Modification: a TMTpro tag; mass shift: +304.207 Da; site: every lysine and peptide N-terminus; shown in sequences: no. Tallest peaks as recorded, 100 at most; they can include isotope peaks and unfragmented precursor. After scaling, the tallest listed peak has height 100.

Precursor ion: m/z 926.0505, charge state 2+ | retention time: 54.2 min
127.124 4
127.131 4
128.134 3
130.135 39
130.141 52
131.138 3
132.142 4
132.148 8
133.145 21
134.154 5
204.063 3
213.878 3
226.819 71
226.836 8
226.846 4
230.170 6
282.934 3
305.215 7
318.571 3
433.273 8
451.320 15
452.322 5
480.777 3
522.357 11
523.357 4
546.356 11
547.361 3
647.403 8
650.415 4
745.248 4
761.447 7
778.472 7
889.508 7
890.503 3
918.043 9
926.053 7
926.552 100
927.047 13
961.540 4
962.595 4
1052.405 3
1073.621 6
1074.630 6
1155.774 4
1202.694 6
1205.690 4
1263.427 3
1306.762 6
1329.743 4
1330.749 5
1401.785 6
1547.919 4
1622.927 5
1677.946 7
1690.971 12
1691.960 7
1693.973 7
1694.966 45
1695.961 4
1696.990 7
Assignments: {"451.320": "y1", "522.357": "y2", "650.415": "y3", "778.472": "y4", "962.595": "y6", "433.273": "b2", "546.356": "b3", "647.403": "b4", "761.447": "b6", "889.508": "b7", "1073.621": "b9", "1329.743": "b11", "926.053": "precursor²⁺", "305.215": "tag ion", "127.124": "tag reporter", "127.131": "tag reporter", "128.134": "tag reporter", "130.135": "tag reporter", "130.141": "tag reporter", "131.138": "tag reporter", "132.142": "tag reporter", "132.148": "tag reporter", "133.145": "tag reporter", "134.154": "tag reporter", "452.322": "y1 13C", "523.357": "y2 13C", "547.361": "b3 13C", "1074.630": "b9 13C", "1330.749": "b11 13C"}
Possible identities:
1) GALTGGQALQQAK (prob. 0.99)
Chemical formula: C68[13C]14H141N19[15N]4O24
Precursor error: -0.3 ppm
Backbone bonds with an ion: 9 of 12
Peptide ends: one end was not made by the enzyme
Order taken from the database: G1-A2, A8-L9

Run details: The sample was digested using trypsin. These spectra were measured on Orbitrap Fusion Lumos.